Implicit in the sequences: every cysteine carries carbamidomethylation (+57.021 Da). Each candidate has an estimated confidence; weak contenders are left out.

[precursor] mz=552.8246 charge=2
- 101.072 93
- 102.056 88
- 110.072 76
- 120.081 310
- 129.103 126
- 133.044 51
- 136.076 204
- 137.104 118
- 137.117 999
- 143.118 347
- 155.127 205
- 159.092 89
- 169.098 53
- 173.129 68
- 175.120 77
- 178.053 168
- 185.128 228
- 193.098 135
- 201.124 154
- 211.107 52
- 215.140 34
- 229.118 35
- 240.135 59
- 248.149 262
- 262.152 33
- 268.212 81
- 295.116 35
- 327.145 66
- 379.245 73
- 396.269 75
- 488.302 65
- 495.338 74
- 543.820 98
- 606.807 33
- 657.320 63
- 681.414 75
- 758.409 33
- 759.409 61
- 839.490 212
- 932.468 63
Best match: EK(+8.01)GTWVQLK(+8.01)
Confidence in the match: 99%
Mods: a heavy SILAC label on K2 and a heavy SILAC label on K9 | Formula: C38[13C]12H81N9[15N]4O14 | Share of listed intensity explained: 48% | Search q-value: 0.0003 | Source protein: Large ribosomal subunit protein eL21 (RPL21, P46778) | Location: 121-129
Assigned peaks: 101.072 (imm(Q)), 102.056 (a1), 137.117 (y1-H2O), 155.127 (y1), 159.092 (imm(W)), 248.149 (b2-H2O), 268.212 (y2), 379.245 (y3-NH3), 396.269 (y3), 488.302 (y8 2+), 495.338 (y4), 543.820 (prec-H2O 2+), 681.414 (y5), 839.490 (y7)

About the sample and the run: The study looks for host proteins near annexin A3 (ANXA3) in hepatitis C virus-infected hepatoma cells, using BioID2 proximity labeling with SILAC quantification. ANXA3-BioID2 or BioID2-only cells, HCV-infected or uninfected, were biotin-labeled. Sample conditions: organism: Homo sapiens; hepatitis C virus; strain: Huh7.5; material: cell lysate streptavidin pull-down; extract: biotinylated proteins, streptavidin enrichment, in-gel trypsin digest. Proteins were cut into peptides with trypsin. Acquisition: HCD on Q Exactive.